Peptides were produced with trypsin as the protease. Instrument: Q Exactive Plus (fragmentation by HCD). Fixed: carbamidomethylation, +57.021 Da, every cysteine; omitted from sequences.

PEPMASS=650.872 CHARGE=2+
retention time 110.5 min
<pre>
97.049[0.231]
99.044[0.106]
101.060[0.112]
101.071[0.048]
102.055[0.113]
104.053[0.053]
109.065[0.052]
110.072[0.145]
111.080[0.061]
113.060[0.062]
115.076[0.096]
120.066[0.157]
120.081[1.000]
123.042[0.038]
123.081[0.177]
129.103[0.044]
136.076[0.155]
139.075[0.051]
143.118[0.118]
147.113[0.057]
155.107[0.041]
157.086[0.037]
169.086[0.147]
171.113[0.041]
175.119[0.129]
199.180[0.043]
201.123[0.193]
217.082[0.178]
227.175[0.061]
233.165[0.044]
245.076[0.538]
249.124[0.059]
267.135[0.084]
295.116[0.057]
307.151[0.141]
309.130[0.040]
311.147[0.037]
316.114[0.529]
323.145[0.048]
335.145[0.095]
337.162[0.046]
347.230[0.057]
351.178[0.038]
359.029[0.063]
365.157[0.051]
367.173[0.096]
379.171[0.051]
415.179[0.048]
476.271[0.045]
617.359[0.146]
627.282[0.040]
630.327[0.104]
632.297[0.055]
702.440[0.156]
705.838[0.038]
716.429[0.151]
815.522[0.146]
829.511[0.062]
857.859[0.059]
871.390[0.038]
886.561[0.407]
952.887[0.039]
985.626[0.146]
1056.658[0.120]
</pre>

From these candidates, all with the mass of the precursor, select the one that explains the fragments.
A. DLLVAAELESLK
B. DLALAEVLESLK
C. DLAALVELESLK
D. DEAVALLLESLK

Best fit: D

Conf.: firm
Identified fragments:
b2: 245.076
b3: 316.114
y8: 886.561
a2: 217.082
y6: 702.440
y9: 985.626
y7: 815.522
y10: 1056.658
imm. E: 102.055
y3: 347.230
y1: 147.113
b4: 415.179
y4: 476.271
y1-H2O: 129.103